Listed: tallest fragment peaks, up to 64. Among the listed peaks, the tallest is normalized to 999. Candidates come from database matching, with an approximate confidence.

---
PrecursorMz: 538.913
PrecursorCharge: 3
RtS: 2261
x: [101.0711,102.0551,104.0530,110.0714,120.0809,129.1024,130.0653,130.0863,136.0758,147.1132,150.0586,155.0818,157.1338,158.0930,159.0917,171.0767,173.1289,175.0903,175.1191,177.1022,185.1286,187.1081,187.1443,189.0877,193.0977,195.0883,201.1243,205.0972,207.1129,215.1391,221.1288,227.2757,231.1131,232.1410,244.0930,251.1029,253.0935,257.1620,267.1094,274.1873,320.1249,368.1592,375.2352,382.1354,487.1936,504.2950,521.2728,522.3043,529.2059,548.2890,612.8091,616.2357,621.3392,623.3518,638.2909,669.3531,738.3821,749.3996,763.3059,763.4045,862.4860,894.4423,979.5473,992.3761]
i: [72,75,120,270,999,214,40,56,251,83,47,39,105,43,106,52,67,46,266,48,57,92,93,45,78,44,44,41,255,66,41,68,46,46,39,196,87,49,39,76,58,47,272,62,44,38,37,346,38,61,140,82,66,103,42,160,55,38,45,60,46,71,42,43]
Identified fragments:
ion	m/z
imm(E)	102.0551
imm(H)	110.0714
imm(F)	120.0809
y1-NH3	158.0930
int. TV-CO	173.1289
y1	175.1191
int. TV	201.1243
a2	207.1129
int. DH	253.0935
y2-NH3	257.1620
int. HE	267.1094
y2	274.1873
y3	375.2352
int. DHE	382.1354
b4	487.1936
y4-H2O	504.2950
y4	522.3043
int. FDHE	529.2059
b5	616.2357
y5	623.3518
y6	738.3821
b6	763.3059
b8	992.3761
Shortlist:
1) SFDHEFNDTFTVR (0.99)
Modifications: none; Monoisotopic mass: 1613.7110 Da; Precursor neutral mass: 1613.717 Da; Specificity: one end was not made by the enzyme; Residues whose order the peaks leave open: S1-H4

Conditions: The digest was prepared with trypsin. Peptide fragmentation: HCD.